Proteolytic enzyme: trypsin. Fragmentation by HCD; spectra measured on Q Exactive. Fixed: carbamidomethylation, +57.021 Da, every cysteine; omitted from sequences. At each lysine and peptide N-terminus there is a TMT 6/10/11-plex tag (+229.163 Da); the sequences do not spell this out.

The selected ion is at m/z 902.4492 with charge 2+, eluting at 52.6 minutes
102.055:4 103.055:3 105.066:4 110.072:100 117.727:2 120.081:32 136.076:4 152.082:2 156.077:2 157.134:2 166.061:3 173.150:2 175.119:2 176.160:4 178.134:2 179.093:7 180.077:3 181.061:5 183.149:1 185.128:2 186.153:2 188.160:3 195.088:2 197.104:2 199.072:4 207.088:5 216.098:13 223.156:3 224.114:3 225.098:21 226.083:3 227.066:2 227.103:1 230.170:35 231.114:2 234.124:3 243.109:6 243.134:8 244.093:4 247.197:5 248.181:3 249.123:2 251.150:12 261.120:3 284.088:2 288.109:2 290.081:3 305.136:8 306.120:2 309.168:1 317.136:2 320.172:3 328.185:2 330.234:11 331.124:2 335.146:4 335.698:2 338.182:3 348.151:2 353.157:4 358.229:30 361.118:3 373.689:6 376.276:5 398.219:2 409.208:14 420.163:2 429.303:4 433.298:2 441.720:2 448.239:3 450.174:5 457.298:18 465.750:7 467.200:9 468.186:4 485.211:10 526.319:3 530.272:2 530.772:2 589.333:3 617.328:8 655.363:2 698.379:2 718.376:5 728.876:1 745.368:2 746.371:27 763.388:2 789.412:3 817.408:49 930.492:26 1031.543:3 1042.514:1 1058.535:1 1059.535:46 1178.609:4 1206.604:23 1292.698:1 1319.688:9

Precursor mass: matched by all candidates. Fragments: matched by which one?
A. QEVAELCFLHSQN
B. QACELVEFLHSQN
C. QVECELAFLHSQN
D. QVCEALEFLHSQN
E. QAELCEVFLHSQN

D fits best. The b and y ion matches total 9 for A, 10 for B, 12 for C, 15 for D and 9 for E.

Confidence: 0.99
Explained peaks:
m/z 102.055: Imm-E
m/z 110.072: Imm-H
m/z 120.081: Imm-F
m/z 157.134: AL-CO internal
m/z 185.128: AL internal
m/z 197.104: HS-CO internal
m/z 207.088: HS-H2O internal
m/z 216.098: SQ internal
m/z 223.156: LH-CO internal
m/z 225.098: HS internal
m/z 230.170: cleaved tag
m/z 243.109: y2-H2O
m/z 243.134: LE internal
m/z 244.093: y2-NH3
m/z 251.150: LH internal
m/z 261.120: y2
m/z 290.081: CE internal
m/z 320.172: LHS-H2O internal
m/z 330.234: a1
m/z 331.124: y3-NH3
m/z 335.146: HSQ-H2O internal
m/z 338.182: LHS internal
m/z 348.151: y3
m/z 353.157: HSQ internal
m/z 358.229: b1
m/z 361.118: CEA internal
m/z 398.219: FLH internal
m/z 429.303: a2
m/z 457.298: b2
m/z 467.200: y4-H2O
m/z 468.186: y4-NH3
m/z 485.211: y4
m/z 589.333: a3
m/z 617.328: b3
m/z 718.376: a4
m/z 728.876: b10^2+
m/z 745.368: y6
m/z 746.371: b4
m/z 763.388: b11-H2O^2+
m/z 789.412: a5
m/z 817.408: b5
m/z 930.492: b6
m/z 1031.543: a7
m/z 1042.514: b7-NH3
m/z 1058.535: y9
m/z 1059.535: b7
m/z 1178.609: a8
m/z 1206.604: b8
m/z 1319.688: b9